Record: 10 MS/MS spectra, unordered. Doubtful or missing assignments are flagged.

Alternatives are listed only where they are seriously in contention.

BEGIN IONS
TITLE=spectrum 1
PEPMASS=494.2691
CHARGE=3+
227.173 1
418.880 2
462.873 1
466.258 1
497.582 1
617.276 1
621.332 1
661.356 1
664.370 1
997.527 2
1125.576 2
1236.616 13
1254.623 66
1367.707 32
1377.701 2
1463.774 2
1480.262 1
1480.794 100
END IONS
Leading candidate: LLEQYKEESK(+86.04)K
Assignment confidence: doubtful, 25%
Other possibilities: LLEQYK(+86.04)EESKK [doubtful, 15%]
Peaks accounted for (best match):
227.173 → b2
418.880 → y9(3+)
466.258 → b4-H2O
997.527 → y7
1125.576 → y8
1236.616 → y9-H2O
1254.623 → y9
1367.707 → y10
1480.794 → precursor

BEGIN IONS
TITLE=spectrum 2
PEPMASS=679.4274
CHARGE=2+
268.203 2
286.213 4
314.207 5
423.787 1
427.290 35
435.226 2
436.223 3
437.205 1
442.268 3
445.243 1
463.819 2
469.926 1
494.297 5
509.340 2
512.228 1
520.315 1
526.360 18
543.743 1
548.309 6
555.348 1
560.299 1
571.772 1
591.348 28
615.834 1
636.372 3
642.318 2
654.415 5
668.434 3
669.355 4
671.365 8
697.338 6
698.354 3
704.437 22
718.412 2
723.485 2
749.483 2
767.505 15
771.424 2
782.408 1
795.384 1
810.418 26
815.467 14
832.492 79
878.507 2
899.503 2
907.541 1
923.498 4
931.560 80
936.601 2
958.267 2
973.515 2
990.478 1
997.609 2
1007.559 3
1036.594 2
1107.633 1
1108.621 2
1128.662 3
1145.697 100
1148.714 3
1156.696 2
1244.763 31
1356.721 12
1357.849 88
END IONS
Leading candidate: IVK(+86.04)VQLPAYLK
Assignment confidence: fairly confident, 90%
Matched intensity: 80%
Protein's organism: Mus musculus
Peaks accounted for:
286.213 → int(VK(+86.04)-CO)
314.207 → int(VK(+86.04))
427.290 → b3
442.268 → int(K(+86.04)VQ)
445.243 → int(LPAY)
494.297 → y4
509.340 → b4-NH3
526.360 → b4
555.348 → int(K(+86.04)VQL)
591.348 → y5
654.415 → b5
704.437 → y6
749.483 → b6-H2O
767.505 → b6
815.467 → y7-NH3
832.492 → y7
931.560 → y8
1128.662 → y9-NH3
1145.697 → y9
1244.763 → y10
1357.849 → precursor

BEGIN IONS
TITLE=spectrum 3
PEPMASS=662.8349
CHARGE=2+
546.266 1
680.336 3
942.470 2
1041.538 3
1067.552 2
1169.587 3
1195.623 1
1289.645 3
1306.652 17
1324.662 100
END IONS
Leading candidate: EQAHK(+86.04)VYVQH
Assignment confidence: tentative, 40%
Peaks accounted for:
546.266 → y4
680.336 → b5
942.470 → b7
1041.538 → b8
1169.587 → b9
1195.623 → y9
1324.662 → precursor

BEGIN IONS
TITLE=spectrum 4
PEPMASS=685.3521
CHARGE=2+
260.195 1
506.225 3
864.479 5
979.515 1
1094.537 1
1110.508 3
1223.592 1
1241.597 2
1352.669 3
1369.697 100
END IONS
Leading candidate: KFDDFQK(+86.04)DLK
Assignment confidence: doubtful, 35%
Peaks accounted for:
260.195 → y2
506.225 → b4
864.479 → y6
979.515 → y7
1094.537 → y8
1110.508 → b8
1223.592 → b9
1241.597 → y9
1369.697 → precursor

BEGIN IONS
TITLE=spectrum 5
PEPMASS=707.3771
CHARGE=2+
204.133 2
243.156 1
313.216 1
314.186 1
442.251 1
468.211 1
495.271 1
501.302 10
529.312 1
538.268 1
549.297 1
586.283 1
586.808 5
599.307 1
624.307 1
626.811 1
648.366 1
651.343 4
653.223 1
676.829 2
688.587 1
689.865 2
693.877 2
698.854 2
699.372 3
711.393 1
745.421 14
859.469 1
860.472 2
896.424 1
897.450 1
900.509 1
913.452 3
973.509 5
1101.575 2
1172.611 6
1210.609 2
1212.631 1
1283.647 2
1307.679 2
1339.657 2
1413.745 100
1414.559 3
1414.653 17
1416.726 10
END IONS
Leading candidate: LQAQNNPFPK(+72.02)GK
Assignment confidence: leaning, 80%
Other possibilities: LQAQNNPFPKGK(+72.02) [doubtful, 5%]
Protein's organism: Mus musculus
Peaks accounted for (best match):
204.133 → y2
501.302 → y4
538.268 → b5-NH3
586.808 → y10(2+)
648.366 → y5
698.854 → precursor-NH3(2+)
745.421 → y6
859.469 → y7
896.424 → b8-NH3
913.452 → b8
973.509 → y8
1101.575 → y9
1172.611 → y10
1210.609 → b10
1283.647 → y11-NH3
1413.745 → precursor

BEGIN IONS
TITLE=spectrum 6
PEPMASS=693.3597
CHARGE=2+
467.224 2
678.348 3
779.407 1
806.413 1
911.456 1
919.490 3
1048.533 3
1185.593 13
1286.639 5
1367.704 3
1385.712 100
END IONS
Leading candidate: VTHELQAMK(+86.04)DK
Assignment confidence: leaning, 80%
Peaks accounted for:
467.224 → b4
678.348 → y5
779.407 → b7
806.413 → y6
919.490 → y7
1048.533 → y8
1185.593 → y9
1286.639 → y10
1385.712 → precursor

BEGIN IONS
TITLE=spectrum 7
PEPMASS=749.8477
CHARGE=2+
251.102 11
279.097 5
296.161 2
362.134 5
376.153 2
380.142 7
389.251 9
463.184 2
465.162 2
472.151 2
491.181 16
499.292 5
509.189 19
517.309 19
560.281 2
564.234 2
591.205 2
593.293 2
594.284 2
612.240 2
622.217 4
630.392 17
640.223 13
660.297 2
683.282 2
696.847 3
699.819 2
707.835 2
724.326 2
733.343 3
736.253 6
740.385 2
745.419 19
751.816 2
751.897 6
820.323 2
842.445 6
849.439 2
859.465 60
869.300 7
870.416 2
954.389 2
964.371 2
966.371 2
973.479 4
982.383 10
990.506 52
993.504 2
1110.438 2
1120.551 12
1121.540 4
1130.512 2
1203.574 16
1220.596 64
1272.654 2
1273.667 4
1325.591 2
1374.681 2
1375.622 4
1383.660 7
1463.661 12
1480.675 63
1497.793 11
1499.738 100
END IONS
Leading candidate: DYTEMNDLQK(+86.04)R
Assignment confidence: fairly confident, 90%
Matched intensity: 58%
Protein's organism: Mus musculus
Peaks accounted for:
251.102 → a2
279.097 → b2
362.134 → b3-H2O
380.142 → b3
389.251 → y2
491.181 → b4-H2O
509.189 → b4
517.309 → y3
560.281 → y8(2+)
622.217 → b5-H2O
630.392 → y4
640.223 → b5
736.253 → b6-H2O
745.419 → y5
842.445 → y6-NH3
859.465 → y6
869.300 → b7
954.389 → a8
964.371 → b8-H2O
973.479 → y7-NH3
982.383 → b8
990.506 → y7
1110.438 → b9
1203.574 → y9-NH3
1220.596 → y9
1383.660 → y10

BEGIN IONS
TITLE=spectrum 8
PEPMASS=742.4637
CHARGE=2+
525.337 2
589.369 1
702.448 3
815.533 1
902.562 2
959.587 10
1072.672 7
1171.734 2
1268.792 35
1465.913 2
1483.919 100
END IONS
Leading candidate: SKPVLGSIIK(+86.04)SLR
Assignment confidence: fairly confident, 85%
Matched intensity: 99%
Protein's organism: Mus musculus
Peaks accounted for:
525.337 → b5
589.369 → y4
702.448 → y5
815.533 → y6
902.562 → y7
959.587 → y8
1072.672 → y9
1171.734 → y10
1268.792 → y11
1483.919 → precursor

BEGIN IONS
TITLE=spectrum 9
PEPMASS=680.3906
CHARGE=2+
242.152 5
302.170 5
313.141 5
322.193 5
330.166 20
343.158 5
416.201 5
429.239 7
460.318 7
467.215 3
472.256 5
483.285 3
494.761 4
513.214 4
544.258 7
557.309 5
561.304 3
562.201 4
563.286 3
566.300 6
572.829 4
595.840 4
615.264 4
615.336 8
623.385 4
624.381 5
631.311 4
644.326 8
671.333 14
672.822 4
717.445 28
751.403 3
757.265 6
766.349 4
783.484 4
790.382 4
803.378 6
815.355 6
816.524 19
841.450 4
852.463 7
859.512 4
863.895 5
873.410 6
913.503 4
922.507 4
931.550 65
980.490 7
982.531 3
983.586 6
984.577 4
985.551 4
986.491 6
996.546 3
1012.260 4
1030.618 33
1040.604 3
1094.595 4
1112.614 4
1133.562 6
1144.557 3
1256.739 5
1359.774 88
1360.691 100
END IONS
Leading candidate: DK(+86.04)VDVASVIVTK
Assignment confidence: fairly confident, 90%
Matched intensity: 46%
Peaks accounted for:
302.170 → a2
313.141 → b2-NH3
330.166 → b2
429.239 → b3
460.318 → y4
544.258 → b4
717.445 → y7
816.524 → y8
931.550 → y9
1030.618 → y10
1094.595 → b10-H2O
1112.614 → b10
1359.774 → precursor

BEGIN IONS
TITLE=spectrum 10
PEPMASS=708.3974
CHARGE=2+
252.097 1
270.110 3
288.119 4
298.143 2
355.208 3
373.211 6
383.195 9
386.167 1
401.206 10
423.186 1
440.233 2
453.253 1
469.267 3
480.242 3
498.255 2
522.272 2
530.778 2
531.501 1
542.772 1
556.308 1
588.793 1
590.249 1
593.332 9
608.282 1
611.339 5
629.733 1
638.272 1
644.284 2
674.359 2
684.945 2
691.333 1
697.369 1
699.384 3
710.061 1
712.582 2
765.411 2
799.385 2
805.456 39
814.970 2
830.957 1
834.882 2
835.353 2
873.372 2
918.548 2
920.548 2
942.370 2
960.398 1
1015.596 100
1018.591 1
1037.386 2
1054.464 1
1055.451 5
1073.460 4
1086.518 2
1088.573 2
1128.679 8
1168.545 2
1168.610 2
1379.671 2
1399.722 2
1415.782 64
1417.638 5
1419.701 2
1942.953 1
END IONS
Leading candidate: EASLPLPGYK(+86.04)VR
Assignment confidence: tentative, 40%
Peaks accounted for:
270.110 → b3-H2O
288.119 → b3
373.211 → a4
383.195 → b4-H2O
401.206 → b4
480.242 → b5-H2O
498.255 → b5
593.332 → b6-H2O
611.339 → b6
699.384 → precursor-H2O(2+)
765.411 → b8
805.456 → y6
918.548 → y7
1015.596 → y8
1128.679 → y9
1415.782 → precursor

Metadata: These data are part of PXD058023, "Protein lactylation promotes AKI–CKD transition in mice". Sample from Mus musculus. Proteins were cut into peptides with trypsin. Mass spectrometer used: timsTOF Pro. Processing: isotope clusters collapsed and converted to charge 1; other peaks left as measured.